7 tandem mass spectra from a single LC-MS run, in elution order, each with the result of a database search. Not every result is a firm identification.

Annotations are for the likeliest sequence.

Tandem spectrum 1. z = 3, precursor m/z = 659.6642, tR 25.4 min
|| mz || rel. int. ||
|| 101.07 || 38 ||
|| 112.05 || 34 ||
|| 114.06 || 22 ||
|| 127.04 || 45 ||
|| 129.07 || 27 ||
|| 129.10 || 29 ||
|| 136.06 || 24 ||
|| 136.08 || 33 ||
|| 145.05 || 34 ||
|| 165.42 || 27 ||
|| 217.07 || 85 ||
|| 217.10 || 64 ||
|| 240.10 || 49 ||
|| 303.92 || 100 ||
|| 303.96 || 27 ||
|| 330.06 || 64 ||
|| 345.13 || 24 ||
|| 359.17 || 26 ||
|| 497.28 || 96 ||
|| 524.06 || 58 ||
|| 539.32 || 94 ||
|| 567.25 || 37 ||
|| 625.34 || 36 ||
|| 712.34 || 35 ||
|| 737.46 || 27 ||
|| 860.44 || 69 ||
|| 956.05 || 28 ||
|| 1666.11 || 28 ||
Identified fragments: y14(2+) at 860.44, y1-18 at 129.10, b2-17 at 240.10, a1 at 101.07
Interpretation: QQKEVEERPDKDFAEK via the M+1 peak
Match confidence: toss-up

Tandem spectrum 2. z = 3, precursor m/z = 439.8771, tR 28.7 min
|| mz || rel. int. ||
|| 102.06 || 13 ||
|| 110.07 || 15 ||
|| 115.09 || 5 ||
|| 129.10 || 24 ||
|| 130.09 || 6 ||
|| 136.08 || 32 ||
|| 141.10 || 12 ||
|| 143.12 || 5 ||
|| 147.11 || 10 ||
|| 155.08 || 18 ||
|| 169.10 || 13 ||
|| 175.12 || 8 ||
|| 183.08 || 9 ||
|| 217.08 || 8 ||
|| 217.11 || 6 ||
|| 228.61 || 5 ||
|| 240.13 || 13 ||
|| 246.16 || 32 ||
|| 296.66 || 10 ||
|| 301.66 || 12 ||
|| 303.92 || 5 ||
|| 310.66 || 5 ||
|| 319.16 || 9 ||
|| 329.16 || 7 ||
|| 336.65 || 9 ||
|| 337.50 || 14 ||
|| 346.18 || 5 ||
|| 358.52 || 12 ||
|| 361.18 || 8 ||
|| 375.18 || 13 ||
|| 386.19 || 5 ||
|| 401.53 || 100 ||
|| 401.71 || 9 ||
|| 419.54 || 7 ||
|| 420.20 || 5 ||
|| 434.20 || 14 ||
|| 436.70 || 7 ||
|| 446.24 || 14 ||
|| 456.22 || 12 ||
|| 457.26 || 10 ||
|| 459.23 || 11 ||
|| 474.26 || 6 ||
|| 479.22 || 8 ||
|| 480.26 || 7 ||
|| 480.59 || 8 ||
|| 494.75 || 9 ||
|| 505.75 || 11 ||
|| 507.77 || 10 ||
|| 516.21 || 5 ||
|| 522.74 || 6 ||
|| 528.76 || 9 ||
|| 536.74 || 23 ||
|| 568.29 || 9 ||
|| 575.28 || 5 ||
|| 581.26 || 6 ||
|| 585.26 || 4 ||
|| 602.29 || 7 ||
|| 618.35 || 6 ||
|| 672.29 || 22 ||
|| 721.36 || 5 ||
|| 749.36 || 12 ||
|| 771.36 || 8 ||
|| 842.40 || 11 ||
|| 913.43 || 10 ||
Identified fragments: y1 +R at 175.12, y2 +A at 246.16, y3 +D at 361.18, y8 at 771.36, y8(2+) at 386.19, y9 +A at 842.40, y10 +A at 913.43, parent-17(3+) at 434.20, imm E at 102.06
Interpretation: QEFAAS[Dehydrated]QAAADAR
Match confidence: long shot
Also possible: NQSWGDAVVGER (long shot)
More than one peptide fits the precursor and some of the fragments.

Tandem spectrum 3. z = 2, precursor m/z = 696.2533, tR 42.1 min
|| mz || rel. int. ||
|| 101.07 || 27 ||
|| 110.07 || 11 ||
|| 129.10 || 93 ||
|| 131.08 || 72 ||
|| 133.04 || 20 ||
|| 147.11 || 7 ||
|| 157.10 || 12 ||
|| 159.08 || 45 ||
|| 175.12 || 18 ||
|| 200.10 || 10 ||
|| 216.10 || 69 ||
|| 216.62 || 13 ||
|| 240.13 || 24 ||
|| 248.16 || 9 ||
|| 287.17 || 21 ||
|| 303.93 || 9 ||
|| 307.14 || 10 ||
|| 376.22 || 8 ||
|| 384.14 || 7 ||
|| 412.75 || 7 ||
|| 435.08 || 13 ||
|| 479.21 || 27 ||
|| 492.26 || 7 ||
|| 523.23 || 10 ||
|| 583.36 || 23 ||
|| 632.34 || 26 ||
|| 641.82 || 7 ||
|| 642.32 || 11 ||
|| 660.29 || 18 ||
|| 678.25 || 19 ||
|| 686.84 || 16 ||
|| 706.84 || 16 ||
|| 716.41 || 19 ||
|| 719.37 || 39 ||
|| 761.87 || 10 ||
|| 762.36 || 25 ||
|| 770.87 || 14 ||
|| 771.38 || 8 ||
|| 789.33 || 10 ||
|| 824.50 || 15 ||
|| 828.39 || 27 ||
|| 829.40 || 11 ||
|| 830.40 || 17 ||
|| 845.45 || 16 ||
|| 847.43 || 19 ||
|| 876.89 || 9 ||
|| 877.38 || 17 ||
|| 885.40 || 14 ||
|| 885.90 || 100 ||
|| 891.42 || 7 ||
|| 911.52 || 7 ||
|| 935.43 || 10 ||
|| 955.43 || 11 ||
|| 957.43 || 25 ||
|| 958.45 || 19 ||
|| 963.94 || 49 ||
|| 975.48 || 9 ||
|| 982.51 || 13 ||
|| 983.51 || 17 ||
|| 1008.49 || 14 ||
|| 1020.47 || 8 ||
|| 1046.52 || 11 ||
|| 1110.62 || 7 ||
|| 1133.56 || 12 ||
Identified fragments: y1 +R at 175.12, y4 +TSC[Carbamidomethyl] at 523.23, y5 +H at 660.29, y6 +E at 789.33, y8 +PA at 957.43, y8(2+) at 479.21, b3 +C[Pyro-carbamidomethyl]MC[Carbamidomethyl] at 435.08, imm H at 110.07, imm C(cam) at 133.04
Interpretation: C[Pyro-carbamidomethyl]MC[Carbamidomethyl]PAEHTSC[Carbamidomethyl]R
Match confidence: toss-up

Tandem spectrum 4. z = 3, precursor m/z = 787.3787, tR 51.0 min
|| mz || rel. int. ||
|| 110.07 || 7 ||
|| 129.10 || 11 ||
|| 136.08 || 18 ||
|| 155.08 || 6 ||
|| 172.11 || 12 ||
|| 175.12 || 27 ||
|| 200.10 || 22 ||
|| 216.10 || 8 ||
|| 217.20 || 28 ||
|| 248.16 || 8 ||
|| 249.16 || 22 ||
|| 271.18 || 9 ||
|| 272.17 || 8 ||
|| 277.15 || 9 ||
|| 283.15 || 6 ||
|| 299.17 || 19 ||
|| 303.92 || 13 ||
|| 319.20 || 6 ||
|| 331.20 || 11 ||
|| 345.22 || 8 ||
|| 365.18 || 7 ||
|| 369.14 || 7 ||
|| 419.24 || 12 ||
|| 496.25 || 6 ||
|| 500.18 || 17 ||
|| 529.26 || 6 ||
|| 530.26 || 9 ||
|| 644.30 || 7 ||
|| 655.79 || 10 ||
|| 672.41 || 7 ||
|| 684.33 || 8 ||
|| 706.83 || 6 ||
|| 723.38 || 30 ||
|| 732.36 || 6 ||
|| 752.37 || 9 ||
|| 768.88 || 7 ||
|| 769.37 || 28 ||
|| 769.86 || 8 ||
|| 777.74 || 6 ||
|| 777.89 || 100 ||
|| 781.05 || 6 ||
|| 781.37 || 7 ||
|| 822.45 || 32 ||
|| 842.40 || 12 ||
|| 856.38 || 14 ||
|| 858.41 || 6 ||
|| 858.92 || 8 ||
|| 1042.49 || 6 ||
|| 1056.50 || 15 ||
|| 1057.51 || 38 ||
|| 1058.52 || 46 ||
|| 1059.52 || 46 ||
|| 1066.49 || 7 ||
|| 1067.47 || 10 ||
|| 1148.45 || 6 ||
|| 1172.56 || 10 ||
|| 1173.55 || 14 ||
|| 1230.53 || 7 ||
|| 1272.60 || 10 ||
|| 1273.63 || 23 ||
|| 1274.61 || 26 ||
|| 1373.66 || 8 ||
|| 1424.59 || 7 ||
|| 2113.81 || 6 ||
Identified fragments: y6 at 723.38, y7 +V at 822.45, y15(2+) at 858.92, y18(2+) +TEH at 1042.49, b2 +YL at 277.15, b5 +TEH at 644.30, b7 +PD at 856.38, b9 +PN at 1067.47, b11(2+) +NE at 655.79, b13(2+) +N[Deamidated]I at 769.86, y1-18 at 129.10, a2 at 249.16, parent-18(3+) at 781.37, imm H at 110.07, imm Y at 136.08
Interpretation: YLTEHPDPNNEN[Deamidated]IVGYNNKK
Match confidence: likely
Also possible: YLTEHPDPNN[Deamidated]ENIVGYNNKK (long shot)
The site of the modification is ambiguous.

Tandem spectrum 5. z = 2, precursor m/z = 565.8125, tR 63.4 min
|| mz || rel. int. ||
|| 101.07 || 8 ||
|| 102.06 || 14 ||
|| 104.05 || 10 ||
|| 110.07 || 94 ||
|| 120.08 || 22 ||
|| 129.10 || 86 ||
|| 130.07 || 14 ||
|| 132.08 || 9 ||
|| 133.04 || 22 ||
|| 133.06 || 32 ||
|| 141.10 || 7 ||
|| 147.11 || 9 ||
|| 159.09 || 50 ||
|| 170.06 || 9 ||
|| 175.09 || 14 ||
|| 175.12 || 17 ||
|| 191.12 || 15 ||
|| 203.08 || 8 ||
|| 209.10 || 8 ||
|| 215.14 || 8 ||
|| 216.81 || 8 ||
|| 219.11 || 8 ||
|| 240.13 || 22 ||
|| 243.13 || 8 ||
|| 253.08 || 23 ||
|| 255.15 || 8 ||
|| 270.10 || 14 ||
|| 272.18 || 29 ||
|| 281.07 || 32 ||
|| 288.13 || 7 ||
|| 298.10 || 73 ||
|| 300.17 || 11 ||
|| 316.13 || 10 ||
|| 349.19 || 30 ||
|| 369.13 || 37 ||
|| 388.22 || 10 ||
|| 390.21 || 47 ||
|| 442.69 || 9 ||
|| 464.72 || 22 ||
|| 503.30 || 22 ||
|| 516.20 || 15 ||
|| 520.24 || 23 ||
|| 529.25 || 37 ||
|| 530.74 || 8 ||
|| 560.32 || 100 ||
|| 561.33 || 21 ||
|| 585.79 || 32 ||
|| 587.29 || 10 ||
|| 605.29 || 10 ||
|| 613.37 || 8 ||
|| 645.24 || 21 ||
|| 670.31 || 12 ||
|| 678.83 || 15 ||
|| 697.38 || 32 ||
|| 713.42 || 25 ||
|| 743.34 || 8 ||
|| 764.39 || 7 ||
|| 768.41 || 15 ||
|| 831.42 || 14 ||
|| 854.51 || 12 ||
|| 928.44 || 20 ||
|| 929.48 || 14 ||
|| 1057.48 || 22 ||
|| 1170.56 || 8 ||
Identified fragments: y1 +N at 133.06, b2 +TI at 215.14, b5 +RLE at 613.37, b7 +LQ at 854.51, imm Q at 101.07, imm E at 102.06
Interpretation: TIRLELQGSN
Match confidence: toss-up
Also possible: TINELGEKAR (long shot)
More than one peptide fits the precursor and some of the fragments.

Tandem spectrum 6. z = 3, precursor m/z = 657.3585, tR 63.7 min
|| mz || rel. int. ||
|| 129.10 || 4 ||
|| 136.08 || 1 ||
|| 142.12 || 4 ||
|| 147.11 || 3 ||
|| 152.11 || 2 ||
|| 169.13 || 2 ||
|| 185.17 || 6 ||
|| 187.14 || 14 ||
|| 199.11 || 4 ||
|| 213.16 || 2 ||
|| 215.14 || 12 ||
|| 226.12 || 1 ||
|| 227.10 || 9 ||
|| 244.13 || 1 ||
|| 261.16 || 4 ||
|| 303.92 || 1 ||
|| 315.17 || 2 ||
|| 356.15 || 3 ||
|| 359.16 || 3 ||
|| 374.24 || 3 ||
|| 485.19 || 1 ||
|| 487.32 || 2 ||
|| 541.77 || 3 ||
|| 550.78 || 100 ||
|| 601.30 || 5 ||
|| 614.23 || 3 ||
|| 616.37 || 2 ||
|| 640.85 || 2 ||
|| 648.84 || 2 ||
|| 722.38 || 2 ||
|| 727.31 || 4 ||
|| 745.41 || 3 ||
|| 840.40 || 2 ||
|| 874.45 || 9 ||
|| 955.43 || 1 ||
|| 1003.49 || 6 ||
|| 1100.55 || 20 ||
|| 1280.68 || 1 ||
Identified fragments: y3 +PEN at 359.16, y12 at 1280.68, y12(2+) at 640.85, y13(2+) +Y at 722.38, b2 +LV at 213.16, a2 at 185.17, imm Y at 136.08
Interpretation: LVNSLYPEGSKPVKVPEN
Match confidence: toss-up

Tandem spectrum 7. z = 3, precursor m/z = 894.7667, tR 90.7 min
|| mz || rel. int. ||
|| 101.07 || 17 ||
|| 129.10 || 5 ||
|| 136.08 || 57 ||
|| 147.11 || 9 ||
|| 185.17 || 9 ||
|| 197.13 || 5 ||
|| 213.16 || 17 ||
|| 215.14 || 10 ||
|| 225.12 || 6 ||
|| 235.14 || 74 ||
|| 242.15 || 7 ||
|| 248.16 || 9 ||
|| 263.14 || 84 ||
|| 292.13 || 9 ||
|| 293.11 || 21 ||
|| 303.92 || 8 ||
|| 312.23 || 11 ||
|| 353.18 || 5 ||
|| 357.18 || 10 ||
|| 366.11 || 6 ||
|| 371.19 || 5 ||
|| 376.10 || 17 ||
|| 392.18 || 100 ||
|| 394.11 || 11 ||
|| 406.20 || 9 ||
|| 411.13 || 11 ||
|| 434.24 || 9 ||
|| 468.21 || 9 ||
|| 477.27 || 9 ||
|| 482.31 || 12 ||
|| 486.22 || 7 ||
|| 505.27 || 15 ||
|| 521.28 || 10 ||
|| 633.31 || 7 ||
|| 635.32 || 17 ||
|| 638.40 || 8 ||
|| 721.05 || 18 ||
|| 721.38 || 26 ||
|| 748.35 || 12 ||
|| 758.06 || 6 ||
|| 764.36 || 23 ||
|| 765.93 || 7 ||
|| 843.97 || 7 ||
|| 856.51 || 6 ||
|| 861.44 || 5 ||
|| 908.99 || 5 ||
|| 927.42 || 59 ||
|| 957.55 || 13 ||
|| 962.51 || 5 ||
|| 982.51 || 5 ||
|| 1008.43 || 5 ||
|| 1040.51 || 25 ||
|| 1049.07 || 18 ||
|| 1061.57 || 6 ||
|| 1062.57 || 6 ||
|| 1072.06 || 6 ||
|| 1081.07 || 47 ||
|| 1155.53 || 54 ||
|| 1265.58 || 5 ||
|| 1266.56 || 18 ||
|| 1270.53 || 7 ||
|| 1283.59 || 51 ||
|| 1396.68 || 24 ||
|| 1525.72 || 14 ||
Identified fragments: y4 at 482.31, y6 +GV at 638.40, y8 +FA at 856.51, y9 +T at 957.55, y14(2+) at 765.93, y16(2+) +GV at 843.97, y20(2+) at 1081.07, b3 +C[Carbamidomethyl]SY at 411.13, y20-64(2+) at 1049.07, y20-18(2+) at 1072.06, imm Y at 136.08
Interpretation: C[Carbamidomethyl]SYQ[Ammonia-loss]PTM[Oxidation]EGVHTVHVTFAGVPIPR
Match confidence: long shot
Also possible: C[Carbamidomethyl]SYQ[Ammonia-loss]P[Oxidation]TMEGVHTVHVTFAGVPIPR (long shot)
The site of the modification is ambiguous.

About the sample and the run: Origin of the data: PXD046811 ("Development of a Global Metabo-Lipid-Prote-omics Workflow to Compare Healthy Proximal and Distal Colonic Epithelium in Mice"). Taxonomy: Mus musculus. Proteins were cut into peptides with trypsin. Instrument = Q Exactive HF-X; fragmentation = HCD.